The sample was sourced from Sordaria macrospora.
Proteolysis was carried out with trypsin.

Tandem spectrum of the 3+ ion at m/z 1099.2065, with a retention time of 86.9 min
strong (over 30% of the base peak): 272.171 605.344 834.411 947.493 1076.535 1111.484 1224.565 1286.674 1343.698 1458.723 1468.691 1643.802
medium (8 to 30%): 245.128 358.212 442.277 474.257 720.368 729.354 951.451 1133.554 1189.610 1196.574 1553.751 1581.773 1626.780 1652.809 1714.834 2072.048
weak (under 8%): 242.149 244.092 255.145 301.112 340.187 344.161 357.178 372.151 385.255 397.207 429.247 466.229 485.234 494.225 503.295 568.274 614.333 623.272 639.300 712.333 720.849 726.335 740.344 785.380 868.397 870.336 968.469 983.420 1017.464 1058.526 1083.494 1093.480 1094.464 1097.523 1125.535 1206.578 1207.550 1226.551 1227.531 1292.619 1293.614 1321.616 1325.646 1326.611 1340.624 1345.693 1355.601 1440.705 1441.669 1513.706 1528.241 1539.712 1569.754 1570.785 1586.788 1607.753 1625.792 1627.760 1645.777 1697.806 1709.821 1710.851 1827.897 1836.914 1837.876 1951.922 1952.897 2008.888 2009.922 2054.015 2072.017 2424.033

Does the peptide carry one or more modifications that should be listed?
Yes, list carbamidomethylation on C9.

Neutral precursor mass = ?
3294.598 Da, found by subtracting 1.00728 from the m/z and multiplying the difference by 3.

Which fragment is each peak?
242.15 → b2
244.09 → QD internal
245.13 → PF internal
255.15 → y2-NH3
272.17 → y2
301.11 → GQD internal
340.19 → PLE internal
357.18 → b3
358.21 → LPF internal
372.15 → QDQ internal
385.26 → y3
397.21 → GPLE internal
429.25 → PFLA internal
442.28 → y4
474.26 → y8²⁺
485.23 → b4
568.27 → b5-H2O
605.34 → y5
614.33 → PFLAGQ internal
720.37 → y6
720.85 → y13-H2O²⁺
726.34 → b12-NH3²⁺
785.38 → y14-NH3²⁺
834.41 → y7
947.49 → y8
951.45 → b8
1058.53 → y9-H2O
1076.54 → y9
1083.49 → a9
1093.48 → b9-H2O
1094.46 → b9-NH3
1111.48 → b9
1189.61 → y10
1196.57 → a10
1207.55 → b10-NH3
1224.57 → b10
1286.67 → y11
1321.62 → b11
1343.70 → y12
1440.71 → y13-H2O
1458.72 → y13
1468.69 → b12
1569.75 → y14-NH3
1581.77 → b13
1586.79 → y14
1625.79 → y15-H2O
1626.78 → y15-NH3
1643.80 → y15
1652.81 → b14
1697.81 → y16-NH3
1709.82 → b15
1714.83 → y16
1837.88 → b16
1952.90 → b17
2009.92 → b18
2054.02 → y19-H2O
2072.05 → y19

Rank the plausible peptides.
LQDQTVEHC(cam)LPFLAGQDGPLELNDYGLPR
How sure: confident, 99%

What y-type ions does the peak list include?
y2, y3, y4, y5, y6, y7, y8, y9, y10, y11, y12, y13, y14, y15, y16 and y19.

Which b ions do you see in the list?
b2, b3, b4, b8, b9, b10, b11, b12, b13, b14, b15, b16, b17 and b18.

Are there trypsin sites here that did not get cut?
It has none.

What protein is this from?
Protein farnesyltransferase subunit beta (SMACR_07927, A0A8S8ZSZ3), residues 107 to 135.